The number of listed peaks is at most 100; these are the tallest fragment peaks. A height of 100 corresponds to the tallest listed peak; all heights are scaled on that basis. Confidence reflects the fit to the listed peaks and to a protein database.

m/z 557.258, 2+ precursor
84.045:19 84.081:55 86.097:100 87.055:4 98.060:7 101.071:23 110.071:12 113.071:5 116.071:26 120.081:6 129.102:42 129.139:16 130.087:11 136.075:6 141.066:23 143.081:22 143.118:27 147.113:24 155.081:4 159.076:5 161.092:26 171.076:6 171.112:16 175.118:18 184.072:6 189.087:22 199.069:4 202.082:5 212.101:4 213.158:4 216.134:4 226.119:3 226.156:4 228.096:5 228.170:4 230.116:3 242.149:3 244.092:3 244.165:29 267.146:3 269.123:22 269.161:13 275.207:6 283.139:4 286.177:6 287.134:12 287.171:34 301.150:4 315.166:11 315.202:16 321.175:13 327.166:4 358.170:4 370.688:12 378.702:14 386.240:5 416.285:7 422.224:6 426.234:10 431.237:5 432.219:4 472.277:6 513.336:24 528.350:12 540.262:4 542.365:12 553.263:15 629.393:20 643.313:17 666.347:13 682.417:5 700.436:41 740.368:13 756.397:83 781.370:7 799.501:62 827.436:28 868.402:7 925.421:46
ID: STGSDLMTSSK
Confidence in the match: secure
PTMs: none
Theoretical neutral mass: 1112.5020 Da
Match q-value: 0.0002
Protein: Phosphate system positive regulatory protein PHO81 (PHO81, P17442)
Protein positions: 880-890
Measured neutral mass: 1112.501 Da
Residues the ladder does not order: S1-T2
Fragment assignments: y1 147.113; y3 321.175; y4 422.224; y5 553.263; y6 666.347; y7 781.370; y8 868.402; y9 925.421; b2 189.087; y1-H2O 129.102; y1-NH3 130.087; y2-H2O 216.134; b2-H2O 171.076; b3-H2O 228.096; a2 161.092; K-NH3 immonium 84.081; L/I immonium 86.097
Looks chimeric with: GSGIVASPAVKK, 2+, precursor 557.33. Ions: b3 202.082; y2 275.207; b4 315.166; y5 542.365; y6 629.393; y7 700.436; y8 799.501

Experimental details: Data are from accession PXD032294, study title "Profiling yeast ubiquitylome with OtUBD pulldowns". Organism(s): Saccharomyces cerevisiae. Sample conditions: material: whole cell lysate, affinity pulldown eluate; medium: YPD; time: mid-exponential phase. Peptides were produced with trypsin as the protease. Instrument | Q Exactive.